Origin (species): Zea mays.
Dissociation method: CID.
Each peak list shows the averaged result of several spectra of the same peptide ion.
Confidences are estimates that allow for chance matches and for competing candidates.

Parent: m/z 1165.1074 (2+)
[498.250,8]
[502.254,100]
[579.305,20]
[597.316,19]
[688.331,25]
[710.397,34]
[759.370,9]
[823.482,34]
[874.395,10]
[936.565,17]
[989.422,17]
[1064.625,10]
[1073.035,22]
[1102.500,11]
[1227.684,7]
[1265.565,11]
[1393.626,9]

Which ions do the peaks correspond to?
{"502.254": "y(4)", "688.331": "y(5) +W", "759.370": "y(6) +A", "874.395": "y(7) +D", "989.422": "y(8) +D", "1102.500": "y(9) +L", "1265.565": "y(10) +Y", "1393.626": "y(11) +Q", "1073.035": "y(18)(2+)", "498.250": "b(5)", "597.316": "b(6) +V", "710.397": "b(7) +I", "823.482": "b(8) +I", "936.565": "b(9) +L", "1064.625": "b(10) +Q", "1227.684": "b(11) +Y", "579.305": "b(6)-H2O"}

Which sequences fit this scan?
#1 ALPESVIILQYLDDAWPETR, 99%

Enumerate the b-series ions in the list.
b5, b6, b7, b8, b9, b10 and b11.

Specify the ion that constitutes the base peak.
Ion y(4) is the peak at m/z 502.254: the last 4 residues (PETR), charge 1+.

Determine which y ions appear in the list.
y4, y5, y6, y7, y8, y9, y10, y11 and y18.